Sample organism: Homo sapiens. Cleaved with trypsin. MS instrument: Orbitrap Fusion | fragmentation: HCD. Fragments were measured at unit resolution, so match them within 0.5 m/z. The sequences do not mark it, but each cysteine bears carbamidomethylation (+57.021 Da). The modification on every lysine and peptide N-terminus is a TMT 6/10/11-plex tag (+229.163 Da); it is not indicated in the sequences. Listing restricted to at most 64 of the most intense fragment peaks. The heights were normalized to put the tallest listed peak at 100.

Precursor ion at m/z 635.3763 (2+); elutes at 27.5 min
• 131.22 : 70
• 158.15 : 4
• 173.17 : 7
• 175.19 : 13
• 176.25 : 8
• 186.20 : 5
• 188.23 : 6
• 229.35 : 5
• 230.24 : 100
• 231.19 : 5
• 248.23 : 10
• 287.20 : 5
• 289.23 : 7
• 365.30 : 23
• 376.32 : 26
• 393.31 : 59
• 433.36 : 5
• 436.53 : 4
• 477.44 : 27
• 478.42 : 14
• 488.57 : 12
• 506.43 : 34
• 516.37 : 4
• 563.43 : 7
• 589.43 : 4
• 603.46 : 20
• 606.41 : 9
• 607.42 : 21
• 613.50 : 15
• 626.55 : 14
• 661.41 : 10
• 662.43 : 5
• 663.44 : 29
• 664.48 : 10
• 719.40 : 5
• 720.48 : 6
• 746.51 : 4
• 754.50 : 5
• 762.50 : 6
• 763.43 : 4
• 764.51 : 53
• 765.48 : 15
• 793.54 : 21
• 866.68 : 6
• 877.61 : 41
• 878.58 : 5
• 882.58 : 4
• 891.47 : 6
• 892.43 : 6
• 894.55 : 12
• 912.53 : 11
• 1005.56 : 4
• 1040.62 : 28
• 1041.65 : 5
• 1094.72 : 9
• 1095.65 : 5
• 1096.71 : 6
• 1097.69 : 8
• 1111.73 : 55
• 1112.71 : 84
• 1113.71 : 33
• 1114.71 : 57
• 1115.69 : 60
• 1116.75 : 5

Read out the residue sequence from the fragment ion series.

Neutral mass 1268.738 Da (precursor m/z 635.3763, 2+).

Here is the y series, read from the C-terminus and starting from water plus a proton (19.018):
y1 376.32: +357.30 = K(+229.16)
y2 477.44: +101.12 = T
y3 606.41: +128.97 = E
y4 663.44: +57.03 = G
y5 764.51: +101.07 = T
y6 877.61: +113.10 = L/I
Gap from the last y ion to MH+: 392.14 = Y with the terminal +229.16

Beginning at a proton (1.007), read the b ions from the N-terminus:
b1 393.31: +392.30 = Y with the terminal +229.16
b2 506.43: +113.12 = L/I
b3 607.42: +100.99 = T
b4 664.48: +57.06 = G
b5 793.54: +129.06 = E
b6 894.55: +101.01 = T
The last b ion falls 357.18 short of MH+ minus water, which corresponds to K(+229.16)

So the match is YITGETK, and its mass works out to 1268.738 Da. These steps cannot tell L from I.

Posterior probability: 0.99
Annotation: b_1 (393.31) | y_5 (764.51) | y_6 (877.61) | b_2 (506.43) | y_4 (663.44) | y_2 (477.44) | y_1 (376.32) | a_1 (365.30) | b_5 (793.54) | b_3 (607.42) | y_5 M+1 (765.48) | precursor-18^2 (626.55) | b_6 (894.55) | b_4 (664.48) | y_3 (606.41) | y_6 M+1 (878.58) | y_5-18 (746.51)